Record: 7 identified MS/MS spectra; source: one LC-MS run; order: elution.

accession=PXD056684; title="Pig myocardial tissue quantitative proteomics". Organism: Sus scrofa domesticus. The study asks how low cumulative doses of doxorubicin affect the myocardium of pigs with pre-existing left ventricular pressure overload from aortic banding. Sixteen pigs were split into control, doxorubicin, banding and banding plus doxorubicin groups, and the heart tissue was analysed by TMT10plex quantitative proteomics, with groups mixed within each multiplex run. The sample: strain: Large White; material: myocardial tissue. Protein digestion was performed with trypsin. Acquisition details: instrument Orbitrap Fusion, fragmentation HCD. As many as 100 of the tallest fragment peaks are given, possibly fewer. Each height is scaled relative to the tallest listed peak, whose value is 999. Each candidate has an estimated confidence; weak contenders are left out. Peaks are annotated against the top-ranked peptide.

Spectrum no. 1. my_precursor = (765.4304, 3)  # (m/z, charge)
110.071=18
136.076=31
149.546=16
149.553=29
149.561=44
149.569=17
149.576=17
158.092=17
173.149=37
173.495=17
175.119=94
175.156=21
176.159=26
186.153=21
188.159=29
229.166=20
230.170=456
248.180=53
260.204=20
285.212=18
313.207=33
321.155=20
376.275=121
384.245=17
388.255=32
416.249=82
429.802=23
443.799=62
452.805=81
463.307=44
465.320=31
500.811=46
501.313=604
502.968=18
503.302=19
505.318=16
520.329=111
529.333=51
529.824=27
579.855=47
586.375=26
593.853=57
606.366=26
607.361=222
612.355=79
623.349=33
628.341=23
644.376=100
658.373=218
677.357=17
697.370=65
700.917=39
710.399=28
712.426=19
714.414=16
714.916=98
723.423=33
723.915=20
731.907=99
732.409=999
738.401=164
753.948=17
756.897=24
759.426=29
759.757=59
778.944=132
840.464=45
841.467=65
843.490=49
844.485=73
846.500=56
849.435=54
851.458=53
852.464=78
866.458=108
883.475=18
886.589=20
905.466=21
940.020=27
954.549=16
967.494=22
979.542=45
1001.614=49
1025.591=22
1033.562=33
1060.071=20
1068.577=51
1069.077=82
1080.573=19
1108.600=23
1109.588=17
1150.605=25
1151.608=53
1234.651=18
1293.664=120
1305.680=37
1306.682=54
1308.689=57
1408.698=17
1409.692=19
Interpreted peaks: 230.170 (tag ion); 376.275 (y1); 388.255 (a1); 416.249 (b1); 443.799 (b3(2+)); 463.307 (y2); 503.302 (y3-17); 520.329 (y3); 529.333 (b2); 607.361 (y4); 738.401 (y5); 759.426 (prec-17(3+)); 759.757 (prec-17(3+) 13C); 849.435 (y6-17); 866.458 (y6); 886.589 (b3); 979.542 (y7); 1293.664 (y10)
Top candidate: [TMT6plex]-WLK[TMT6plex]NGQEIQMSGSK[TMT6plex] picked at isotope +1 - 90%

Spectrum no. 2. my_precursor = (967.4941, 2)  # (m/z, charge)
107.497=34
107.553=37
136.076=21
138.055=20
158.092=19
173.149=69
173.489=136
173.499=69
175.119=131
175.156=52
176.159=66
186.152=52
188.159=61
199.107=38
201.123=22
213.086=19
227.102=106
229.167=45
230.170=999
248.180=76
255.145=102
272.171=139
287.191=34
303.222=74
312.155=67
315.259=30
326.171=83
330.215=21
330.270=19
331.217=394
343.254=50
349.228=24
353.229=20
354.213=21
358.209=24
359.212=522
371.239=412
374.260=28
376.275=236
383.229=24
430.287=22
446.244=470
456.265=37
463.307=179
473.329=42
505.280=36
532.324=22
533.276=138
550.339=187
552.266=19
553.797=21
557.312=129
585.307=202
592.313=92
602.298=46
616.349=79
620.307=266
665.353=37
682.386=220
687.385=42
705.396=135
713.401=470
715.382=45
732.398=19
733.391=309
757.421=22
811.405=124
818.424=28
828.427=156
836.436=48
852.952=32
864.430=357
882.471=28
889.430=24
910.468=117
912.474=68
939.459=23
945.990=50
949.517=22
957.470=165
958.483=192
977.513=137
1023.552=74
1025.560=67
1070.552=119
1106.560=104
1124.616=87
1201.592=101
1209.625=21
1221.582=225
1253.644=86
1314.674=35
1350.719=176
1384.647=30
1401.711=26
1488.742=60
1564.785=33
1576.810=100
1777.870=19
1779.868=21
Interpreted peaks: 136.076 (imm Y); 201.123 (int. SL); 230.170 (tag ion); 303.222 (a1); 331.217 (b1); 376.275 (y1); 446.244 (b2); 463.307 (y2); 505.280 (a3); 532.324 (y3-18); 533.276 (b3); 550.339 (y3); 592.313 (a4); 602.298 (b4-18); 620.307 (b4); 705.396 (a5); 713.401 (y4); 715.382 (b5-18); 733.391 (b5); 811.405 (y5-17); 828.427 (y5); 836.436 (a6); 864.430 (b6); 939.459 (y6-18); 949.517 (a7); 957.470 (y6); 958.483 (prec-18(2+)); 977.513 (b7); 1070.552 (y7); 1106.560 (b8); 1201.592 (y8); 1221.582 (b9); 1314.674 (y9); 1384.647 (b10); 1401.711 (y10); 1488.742 (y11)
Top candidate: [TMT6plex]-TDSSLMLEDYSSK[TMT6plex] - 99%
Error: -1.0 ppm
Looks chimeric with: [TMT6plex]-EPEPEVITEPVDVPR, 2+, precursor 968.01. Ions: 175.119 (y1); 272.171 (y2); 371.239 (y3); 456.265 (b2); 585.307 (b3); 682.386 (y6); 910.468 (b6); 912.474 (y8); 1023.552 (b7); 1025.560 (y9); 1253.644 (b9); 1350.719 (y12); 1564.785 (b12); 1576.810 (y14)

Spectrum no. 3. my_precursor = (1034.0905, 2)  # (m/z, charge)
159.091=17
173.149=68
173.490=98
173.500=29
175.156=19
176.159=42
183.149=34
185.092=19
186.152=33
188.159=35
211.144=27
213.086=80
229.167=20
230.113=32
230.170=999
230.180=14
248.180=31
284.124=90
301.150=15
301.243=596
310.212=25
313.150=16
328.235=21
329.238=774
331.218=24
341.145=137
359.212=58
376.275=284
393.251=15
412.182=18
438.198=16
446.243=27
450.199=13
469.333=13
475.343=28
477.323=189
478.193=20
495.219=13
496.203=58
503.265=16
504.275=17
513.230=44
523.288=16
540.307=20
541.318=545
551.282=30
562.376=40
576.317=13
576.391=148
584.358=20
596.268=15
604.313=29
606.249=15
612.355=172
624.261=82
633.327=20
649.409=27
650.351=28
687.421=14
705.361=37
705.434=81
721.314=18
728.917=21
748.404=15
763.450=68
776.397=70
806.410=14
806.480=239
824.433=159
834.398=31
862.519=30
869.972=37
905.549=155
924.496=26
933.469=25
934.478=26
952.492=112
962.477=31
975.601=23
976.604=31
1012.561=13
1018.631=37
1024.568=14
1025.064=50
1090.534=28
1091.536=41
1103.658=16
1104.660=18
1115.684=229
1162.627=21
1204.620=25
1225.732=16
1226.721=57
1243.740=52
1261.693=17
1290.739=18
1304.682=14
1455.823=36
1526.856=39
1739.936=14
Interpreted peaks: 183.149 (int. PI-28); 185.092 (int. PD-28); 211.144 (int. PI); 213.086 (int. PD); 230.170 (tag ion); 284.124 (int. PDA); 301.243 (a1); 310.212 (int. PIV); 329.238 (b1); 341.145 (int. PDQ); 376.275 (y1); 412.182 (int. APDQ); 438.198 (int. PDQP); 477.323 (y2); 496.203 (int. PDAPD); 541.318 (b3); 551.282 (int. PDQPI); 576.391 (y3); 584.358 (a4); 612.355 (b4); 624.261 (int. PDAPDQ); 650.351 (int. PDQPIV); 687.421 (y4-18); 705.434 (y4); 806.480 (y5); 824.433 (b6); 869.972 (y14(2+)); 905.549 (y6); 924.496 (a7); 934.478 (b7-18); 952.492 (b7); 1018.631 (y7); 1115.684 (y8); 1162.627 (b9); 1225.732 (y9-18); 1226.721 (y9-17); 1243.740 (y9); 1261.693 (b10); 1455.823 (y11); 1526.856 (y12)
Top candidate: [TMT6plex]-VPDAPDQPIVTEVTK[TMT6plex] - 99%
Error: -0.0 ppm
Looks chimeric with: [TMT6plex]-ESGTTAWQLVNSSVK[TMT6plex], 2+, precursor 1033.07. Ions: 446.243 (b2); 475.343 (y2); 503.265 (b3); 562.376 (y3); 604.313 (b4); 649.409 (y4); 705.361 (b5); 763.450 (y5); 776.397 (b6); 862.519 (y6); 962.477 (b7); 975.601 (y7); 1090.534 (b8); 1103.658 (y8)

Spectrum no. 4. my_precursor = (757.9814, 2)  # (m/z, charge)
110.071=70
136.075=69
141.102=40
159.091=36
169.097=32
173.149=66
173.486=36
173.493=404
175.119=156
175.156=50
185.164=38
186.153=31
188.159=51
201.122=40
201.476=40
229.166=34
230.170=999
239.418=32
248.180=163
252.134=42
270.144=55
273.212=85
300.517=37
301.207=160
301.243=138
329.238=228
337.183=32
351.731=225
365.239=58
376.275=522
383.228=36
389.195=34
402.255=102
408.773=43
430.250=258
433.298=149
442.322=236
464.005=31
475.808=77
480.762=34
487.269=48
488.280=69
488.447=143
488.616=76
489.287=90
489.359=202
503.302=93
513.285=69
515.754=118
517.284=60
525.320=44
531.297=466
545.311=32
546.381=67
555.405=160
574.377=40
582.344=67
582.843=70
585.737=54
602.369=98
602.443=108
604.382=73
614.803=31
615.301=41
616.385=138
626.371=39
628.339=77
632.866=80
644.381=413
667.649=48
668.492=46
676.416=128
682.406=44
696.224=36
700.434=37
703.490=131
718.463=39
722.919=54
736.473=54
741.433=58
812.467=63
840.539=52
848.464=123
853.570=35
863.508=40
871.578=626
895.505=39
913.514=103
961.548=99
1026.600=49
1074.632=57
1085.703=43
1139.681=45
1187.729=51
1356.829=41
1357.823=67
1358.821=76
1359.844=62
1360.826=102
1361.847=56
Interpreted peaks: 230.170 (tag ion); 252.134 (int. PAT-18); 270.144 (int. PAT); 273.212 (a1); 301.207 (b1); 376.275 (y1); 383.228 (int. TLPA); 402.255 (a2); 430.250 (b2); 489.359 (y2); 503.302 (a3); 513.285 (b3-18); 531.297 (b3); 602.443 (y3); 616.385 (a4); 626.371 (b4-18); 644.381 (b4); 703.490 (y4); 741.433 (b5); 812.467 (b6); 853.570 (y6-18); 871.578 (y6); 895.505 (b7-18); 913.514 (b7); 1026.600 (b8); 1085.703 (y8); 1139.681 (b9)
Top candidate: [TMT6plex]-AETLPATLLK[TMT6plex] - 99%
Error: -0.2 ppm

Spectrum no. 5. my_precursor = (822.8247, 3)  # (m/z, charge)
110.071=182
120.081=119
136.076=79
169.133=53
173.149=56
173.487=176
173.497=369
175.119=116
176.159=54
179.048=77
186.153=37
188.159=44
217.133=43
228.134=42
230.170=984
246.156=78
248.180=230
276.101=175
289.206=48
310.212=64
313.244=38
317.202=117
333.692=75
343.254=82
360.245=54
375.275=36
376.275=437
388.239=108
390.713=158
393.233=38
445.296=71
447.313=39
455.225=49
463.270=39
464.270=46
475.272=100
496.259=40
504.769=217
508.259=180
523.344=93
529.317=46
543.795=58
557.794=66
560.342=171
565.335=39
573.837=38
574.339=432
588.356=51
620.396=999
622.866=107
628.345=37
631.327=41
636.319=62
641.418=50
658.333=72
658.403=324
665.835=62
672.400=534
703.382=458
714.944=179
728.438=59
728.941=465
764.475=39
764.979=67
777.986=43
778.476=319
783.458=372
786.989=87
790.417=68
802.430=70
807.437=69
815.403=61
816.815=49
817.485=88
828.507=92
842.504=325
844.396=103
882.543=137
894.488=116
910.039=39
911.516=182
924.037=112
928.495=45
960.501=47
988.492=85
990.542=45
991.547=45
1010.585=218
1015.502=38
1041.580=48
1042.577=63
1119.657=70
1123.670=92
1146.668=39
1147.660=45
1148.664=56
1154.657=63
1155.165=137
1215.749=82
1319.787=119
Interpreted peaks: 120.081 (imm F); 136.076 (imm Y); 228.134 (int. VQ); 230.170 (tag ion); 289.206 (a1); 310.212 (int. PVI); 317.202 (b1); 360.245 (a2); 376.275 (y1); 388.239 (b2); 445.296 (int. SK[TMT6plex]); 475.272 (b3); 523.344 (y2); 565.335 (b7-18(2+)); 574.339 (b7(2+)); 588.356 (b4); 620.396 (y3); 622.866 (b8(2+)); 641.418 (int. SK[TMT6plex]PV); 672.400 (b9(2+)); 703.382 (b5); 728.941 (b10(2+)); 778.476 (b11(2+)); 783.458 (y4); 790.417 (b6); 816.815 (prec-18(3+)); 842.504 (b12(2+)); 882.543 (y11(2+)); 894.488 (y5-17); 911.516 (y5); 924.037 (b13(2+)); 1010.585 (y6); 1123.670 (y7); 1147.660 (b7); 1148.664 (b7 13C); 1319.787 (y9)
Top candidate: [TMT6plex]-SASLDSK[TMT6plex]PVIVQYPFK[TMT6plex] - 99%
Error: +0.8 ppm

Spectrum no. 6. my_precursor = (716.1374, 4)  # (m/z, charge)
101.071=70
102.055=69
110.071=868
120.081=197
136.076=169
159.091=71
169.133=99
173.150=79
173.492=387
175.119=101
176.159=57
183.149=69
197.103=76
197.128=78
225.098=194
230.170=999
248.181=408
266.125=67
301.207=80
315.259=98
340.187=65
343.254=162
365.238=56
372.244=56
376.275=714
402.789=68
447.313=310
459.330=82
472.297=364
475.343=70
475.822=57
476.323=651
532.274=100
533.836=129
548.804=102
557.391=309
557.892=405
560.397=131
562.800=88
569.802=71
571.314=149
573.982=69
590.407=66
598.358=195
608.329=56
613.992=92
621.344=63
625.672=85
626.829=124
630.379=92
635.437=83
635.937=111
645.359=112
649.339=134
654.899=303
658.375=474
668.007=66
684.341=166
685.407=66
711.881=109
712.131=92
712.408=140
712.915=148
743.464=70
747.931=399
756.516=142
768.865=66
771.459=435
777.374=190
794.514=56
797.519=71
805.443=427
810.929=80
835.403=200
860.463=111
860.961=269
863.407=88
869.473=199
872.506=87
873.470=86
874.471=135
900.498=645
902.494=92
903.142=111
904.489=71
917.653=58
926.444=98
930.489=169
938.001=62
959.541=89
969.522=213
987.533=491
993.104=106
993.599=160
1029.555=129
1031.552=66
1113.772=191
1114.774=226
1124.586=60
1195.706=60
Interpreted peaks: 101.071 (imm Q); 102.055 (imm E); 110.071 (imm H); 120.081 (imm F); 159.091 (imm W); 197.103 (int. SH-28); 225.098 (int. SH); 230.170 (tag ion); 266.125 (int. HQ); 315.259 (a1); 343.254 (b1); 376.275 (y1); 402.789 (y3(2+)); 447.313 (y2); 472.297 (b2); 476.323 (y4(2+)); 533.836 (y5(2+)); 562.800 (b7(2+)); 598.358 (y6(2+)); 625.672 (y12(3+)); 626.829 (b8(2+)); 630.379 (a3); 654.899 (y7(2+)); 658.375 (b3); 684.341 (b9(2+)); 711.881 (prec-17(4+)); 712.131 (prec-17(4+) 13C); 712.408 (y8(2+)); 712.915 (y8(2+) 13C); 743.464 (a4); 747.931 (y9(2+)); 768.865 (b11-17(2+)); 771.459 (b4); 777.374 (b11(2+)); 805.443 (y10(2+)); 860.463 (y11-18(2+)); 860.961 (y11-17(2+)); 869.473 (y11(2+)); 872.506 (a5); 900.498 (b5); 938.001 (y12(2+)); 959.541 (a6); 969.522 (b6-18); 987.533 (b6); 1124.586 (b7); 1195.706 (y6)
Top candidate: [TMT6plex]-IEWLESHQDADIEDFK[TMT6plex]AK[TMT6plex] - 99%
Error: -0.4 ppm

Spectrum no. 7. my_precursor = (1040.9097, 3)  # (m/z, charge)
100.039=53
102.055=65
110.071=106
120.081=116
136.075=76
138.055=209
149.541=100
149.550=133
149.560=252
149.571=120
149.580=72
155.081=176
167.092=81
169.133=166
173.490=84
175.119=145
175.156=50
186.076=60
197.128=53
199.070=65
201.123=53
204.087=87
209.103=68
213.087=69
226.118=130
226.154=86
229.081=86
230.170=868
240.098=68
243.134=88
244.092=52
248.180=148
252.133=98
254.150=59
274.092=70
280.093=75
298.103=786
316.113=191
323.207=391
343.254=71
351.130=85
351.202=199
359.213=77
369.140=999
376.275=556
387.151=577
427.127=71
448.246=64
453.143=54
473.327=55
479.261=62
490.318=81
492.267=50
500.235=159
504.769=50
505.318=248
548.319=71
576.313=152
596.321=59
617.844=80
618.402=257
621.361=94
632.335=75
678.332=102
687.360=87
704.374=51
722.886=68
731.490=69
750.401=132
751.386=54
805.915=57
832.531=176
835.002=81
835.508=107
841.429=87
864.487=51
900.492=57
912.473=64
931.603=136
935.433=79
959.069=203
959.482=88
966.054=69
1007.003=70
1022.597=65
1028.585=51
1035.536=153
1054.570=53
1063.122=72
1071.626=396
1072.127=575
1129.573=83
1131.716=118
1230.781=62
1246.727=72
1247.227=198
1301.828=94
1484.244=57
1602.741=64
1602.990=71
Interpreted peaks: 100.039 (b1); 102.055 (imm E); 110.071 (imm H); 226.118 (int. PGA); 229.081 (b2); 230.170 (tag ion); 252.133 (int. PGP); 254.150 (int. GPV); 298.103 (b3-18); 316.113 (b3); 351.202 (int. PGPV); 369.140 (b4-18); 376.275 (y1); 387.151 (b4); 479.261 (int. PAGGPV); 500.235 (b5); 505.318 (y2); 618.402 (y3); 731.490 (y4); 832.531 (y5); 931.603 (y6); 959.069 (y17(2+)); 1063.122 (y20-17(2+)); 1071.626 (y20(2+)); 1072.127 (y20(2+) 13C); 1131.716 (y8); 1230.781 (y9); 1246.727 (y24(2+)); 1247.227 (y24(2+) 13C); 1301.828 (y10)
Top candidate: [Acetyl]-GESALEPGPVPGAPAGGPVHAVTVVTLLEK[TMT6plex] - 99%
Error: +0.1 ppm